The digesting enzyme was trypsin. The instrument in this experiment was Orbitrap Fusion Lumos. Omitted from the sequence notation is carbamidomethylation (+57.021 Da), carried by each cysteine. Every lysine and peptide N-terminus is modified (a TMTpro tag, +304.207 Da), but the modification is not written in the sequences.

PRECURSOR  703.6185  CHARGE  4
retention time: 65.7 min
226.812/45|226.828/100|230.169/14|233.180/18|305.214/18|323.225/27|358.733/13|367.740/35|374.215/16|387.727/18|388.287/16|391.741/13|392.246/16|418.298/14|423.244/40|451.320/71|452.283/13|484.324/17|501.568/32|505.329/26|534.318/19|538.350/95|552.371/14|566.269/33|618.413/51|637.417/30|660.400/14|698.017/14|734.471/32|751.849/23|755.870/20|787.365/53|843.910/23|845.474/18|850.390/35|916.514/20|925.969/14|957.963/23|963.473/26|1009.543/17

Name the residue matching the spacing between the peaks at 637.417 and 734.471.
Delta = 97.054; match: proline (P) (residue mass 97.053).

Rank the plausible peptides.
M[Oxidation]YQHHNWQGALLDYPVSK (prob. 0.99)

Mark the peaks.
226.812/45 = ?|226.828/100 = ?|230.169/14 = ?|233.180/18 = ?|305.214/18 = whole tag|323.225/27 = ?|358.733/13 = y4-H2O 2+|367.740/35 = y4 2+|374.215/16 = ?|387.727/18 = ?|388.287/16 = ?|391.741/13 = ?|392.246/16 = ?|418.298/14 = ?|423.244/40 = ?|451.320/71 = y1|452.283/13 = ?|484.324/17 = ?|501.568/32 = b9 3+|505.329/26 = ?|534.318/19 = ?|538.350/95 = y2|552.371/14 = ?|566.269/33 = b6 2+|618.413/51 = ?|637.417/30 = y3|660.400/14 = ?|698.017/14 = ?|734.471/32 = y4|751.849/23 = b9 2+|755.870/20 = ?|787.365/53 = b10 2+|843.910/23 = b11 2+|845.474/18 = ?|850.390/35 = ?|916.514/20 = ?|925.969/14 = ?|957.963/23 = b13 2+|963.473/26 = ?|1009.543/17 = ?

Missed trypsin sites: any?
Zero missed sites.